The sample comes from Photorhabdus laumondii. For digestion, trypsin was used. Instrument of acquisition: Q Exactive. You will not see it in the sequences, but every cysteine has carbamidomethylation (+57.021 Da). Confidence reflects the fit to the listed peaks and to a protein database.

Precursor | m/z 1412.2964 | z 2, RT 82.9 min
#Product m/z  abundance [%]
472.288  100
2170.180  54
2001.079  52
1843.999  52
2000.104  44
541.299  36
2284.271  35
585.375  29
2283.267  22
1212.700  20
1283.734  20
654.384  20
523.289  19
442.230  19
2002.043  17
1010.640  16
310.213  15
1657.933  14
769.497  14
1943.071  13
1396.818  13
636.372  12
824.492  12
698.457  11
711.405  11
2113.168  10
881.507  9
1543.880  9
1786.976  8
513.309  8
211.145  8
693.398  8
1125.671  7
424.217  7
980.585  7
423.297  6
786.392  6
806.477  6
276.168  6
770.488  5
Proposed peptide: SGSPLVIGLGVGENFLASDQLALLPVTR
Probability: 0.90
Also possible: none
Chemical formula: C127H211N33O39; Explained intensity: 97%; Backbone bonds with an ion: 20 of 27
Assignments: 276.168 y2 +TR, 472.288 y4 +PV, 585.375 y5 +L, 698.457 y6 +L, 769.497 y7 +A, 1010.640 y9 +QL, 1125.671 y10 +D, 1212.700 y11 +S, 1283.734 y12 +A, 1396.818 y13 +L, 1543.880 y14 +F, 1657.933 y15 +N, 1786.976 y16 +E, 1843.999 y17 +G, 1943.071 y18 +V, 2000.104 y19 +G, 2113.168 y20 +L, 2170.180 y21 +G, 2283.267 y22 +I, 442.230 b5, 541.299 b6 +V, 654.384 b7 +I, 711.405 b8 +G, 824.492 b9 +L, 881.507 b10 +G, 980.585 b11 +V, 424.217 b5-H2O, 523.289 b6-H2O, 636.372 b7-H2O, 693.398 b8-H2O, 806.477 b9-H2O, 513.309 a6, 211.145 internal PL, 310.213 internal PLV, 423.297 internal PLVI, 770.488 y7 isotope, 2001.079 y19 isotope, 2284.271 y22 isotope